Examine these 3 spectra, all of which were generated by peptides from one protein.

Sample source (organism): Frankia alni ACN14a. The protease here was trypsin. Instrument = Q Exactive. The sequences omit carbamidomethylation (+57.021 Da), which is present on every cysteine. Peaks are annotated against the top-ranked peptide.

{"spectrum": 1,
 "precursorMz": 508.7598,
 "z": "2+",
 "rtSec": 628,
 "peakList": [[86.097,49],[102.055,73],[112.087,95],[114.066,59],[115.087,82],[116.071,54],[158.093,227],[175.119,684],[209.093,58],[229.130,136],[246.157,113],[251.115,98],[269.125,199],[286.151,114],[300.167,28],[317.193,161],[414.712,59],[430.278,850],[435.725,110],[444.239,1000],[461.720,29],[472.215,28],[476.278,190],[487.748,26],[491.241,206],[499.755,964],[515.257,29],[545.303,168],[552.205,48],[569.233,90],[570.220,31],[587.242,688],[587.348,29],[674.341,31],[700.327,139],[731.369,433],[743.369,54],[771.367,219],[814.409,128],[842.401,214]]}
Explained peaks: 175.119 [y1 +R], 246.157 [y2 +A], 317.193 [y3 +A], 430.278 [y4 +L], 545.303 [y5 +D], 674.341 [y6 +E], 731.369 [y7 +G], 444.239 [y8++ +R], 286.151 [b2 +ER], 472.215 [b4 +GE], 587.242 [b5 +D], 700.327 [b6 +L], 771.367 [b7 +A], 842.401 [b8 +A], 158.093 [y1-NH3], 229.130 [y2-NH3], 300.167 [y3-NH3], 435.725 [y8-NH3++], 269.125 [b2-NH3], 569.233 [b5-H2O], 570.220 [b5-NH3], 102.055 [a1], 743.369 [a7], 814.409 [a8], 499.755 [p-H2O++], 86.097 [immonium L/I], 112.087 [immonium R-NH3]
Putative peptide: ERGEDLAAR - 0.99

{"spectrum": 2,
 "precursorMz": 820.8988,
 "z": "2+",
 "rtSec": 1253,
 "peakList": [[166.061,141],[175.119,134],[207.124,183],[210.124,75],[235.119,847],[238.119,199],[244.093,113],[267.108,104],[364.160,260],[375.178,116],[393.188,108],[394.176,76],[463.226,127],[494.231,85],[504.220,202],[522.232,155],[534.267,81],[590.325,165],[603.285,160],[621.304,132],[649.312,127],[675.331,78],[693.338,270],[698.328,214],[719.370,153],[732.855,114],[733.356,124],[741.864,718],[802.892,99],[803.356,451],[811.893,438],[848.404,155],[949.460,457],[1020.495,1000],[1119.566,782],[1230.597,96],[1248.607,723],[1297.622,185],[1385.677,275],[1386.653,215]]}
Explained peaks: 175.119 [y1 +R], 590.325 [y5], 719.370 [y6 +E], 848.404 [y7 +E], 949.460 [y8 +T], 1020.495 [y9 +A], 1119.566 [y10 +V], 1248.607 [y11 +E], 1385.677 [y12 +H], 693.338 [y12++], 741.864 [y13++ +P], 393.188 [b4], 522.232 [b5 +E], 621.304 [b6 +V], 1230.597 [y11-H2O], 732.855 [y13-H2O++], 733.356 [y13-NH3++], 238.119 [b3-H2O], 375.178 [b4-H2O], 504.220 [b5-H2O], 603.285 [b6-H2O], 811.893 [p-H2O++], 207.124 [int PH-CO], 235.119 [int PH], 267.108 [int HE], 364.160 [int PHE], 534.267 [int PHEVA]
Putative peptide: GTPHEVATEESLNTR - 0.99

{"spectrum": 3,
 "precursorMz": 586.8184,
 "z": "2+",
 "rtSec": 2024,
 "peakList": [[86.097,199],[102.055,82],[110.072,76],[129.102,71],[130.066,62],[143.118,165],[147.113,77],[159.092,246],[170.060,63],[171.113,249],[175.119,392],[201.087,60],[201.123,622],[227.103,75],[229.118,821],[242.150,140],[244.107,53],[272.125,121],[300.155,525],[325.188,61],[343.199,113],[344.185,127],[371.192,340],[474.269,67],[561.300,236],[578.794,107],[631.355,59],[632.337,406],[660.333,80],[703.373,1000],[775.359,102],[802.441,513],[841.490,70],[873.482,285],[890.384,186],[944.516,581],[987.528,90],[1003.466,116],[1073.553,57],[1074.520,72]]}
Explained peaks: 175.119 [y1 +R], 474.269 [y4 +LAD], 561.300 [y5 +S], 632.337 [y6 +A], 703.373 [y7 +A], 802.441 [y8 +V], 873.482 [y9 +A], 944.516 [y10 +A], 1073.553 [y11 +E], 229.118 [b2 +VE], 300.155 [b3 +A], 371.192 [b4 +A], 201.123 [a2], 343.199 [a4], 143.118 [int AV-CO], 171.113 [int AV], 201.087 [int EA], 242.150 [int AAV], 272.125 [int EAA], 86.097 [immonium L/I], 102.055 [immonium E]
Putative peptide: VEAAVAASLADR - 0.99

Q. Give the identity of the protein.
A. Beta-Isopropylmalate dehydrogenase (leuB, Q0RDJ4).

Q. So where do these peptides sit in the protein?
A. GTPHEVATEESLNTR (134-148), VEAAVAASLADR (304-315), ERGEDLAAR (327-335).

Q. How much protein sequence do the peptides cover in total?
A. The protein has 338 residues and they cover 36 of them (11%).